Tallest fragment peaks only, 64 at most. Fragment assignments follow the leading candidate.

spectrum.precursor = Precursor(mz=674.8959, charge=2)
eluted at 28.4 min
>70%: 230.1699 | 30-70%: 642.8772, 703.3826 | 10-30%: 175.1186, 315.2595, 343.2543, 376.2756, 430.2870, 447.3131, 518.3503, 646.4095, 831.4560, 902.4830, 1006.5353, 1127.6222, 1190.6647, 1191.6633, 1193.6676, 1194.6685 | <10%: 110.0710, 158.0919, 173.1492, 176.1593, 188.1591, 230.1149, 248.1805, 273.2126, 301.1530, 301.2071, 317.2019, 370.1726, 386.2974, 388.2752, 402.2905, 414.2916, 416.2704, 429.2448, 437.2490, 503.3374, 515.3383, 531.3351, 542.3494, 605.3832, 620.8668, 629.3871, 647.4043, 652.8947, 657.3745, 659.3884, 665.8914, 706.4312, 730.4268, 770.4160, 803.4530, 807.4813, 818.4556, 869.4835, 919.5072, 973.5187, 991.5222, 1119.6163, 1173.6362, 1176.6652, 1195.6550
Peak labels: y1 376.2756; y2 447.3131; y3 518.3503; y4 646.4095; y6 818.4556; y7 919.5072; y8 1006.5353; b1 343.2543; b2 430.2870; b3 531.3351; b5 703.3826; b7 902.4830; b8 973.5187; y4-NH3 629.3871; a1 315.2595; a2 402.2905; a3 503.3374; precursor-H2O 2+ 665.8914; cleaved tag 230.1699
Sequence: [TMT6plex]-LSTGDQAAK[TMT6plex] (prob. 99%)
Calculated mass: 1347.7764 Da; Precursor neutral mass: 1347.777 Da; Termini: one end was not made by the enzyme; Order taken from the database: G4-D5

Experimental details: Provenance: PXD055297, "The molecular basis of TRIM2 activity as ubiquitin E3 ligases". The study's record names Homo sapiens and Mus musculus. Lysis, reduction/alkylation, SP3 trypsin digestion, TMT isobaric labelling, pooling, offline high pH reversed-phase fractionation; nanoLC C18 with DDA on Orbitrap Fusion Lumos, positive mode. Experimental condition: method: TMT isobaric labelling, high pH reversed-phase fractionation, nanoLC-MS/MS DDA; fraction: fraction 11. The digestion used trypsin. MS2 fragmentation method: HCD.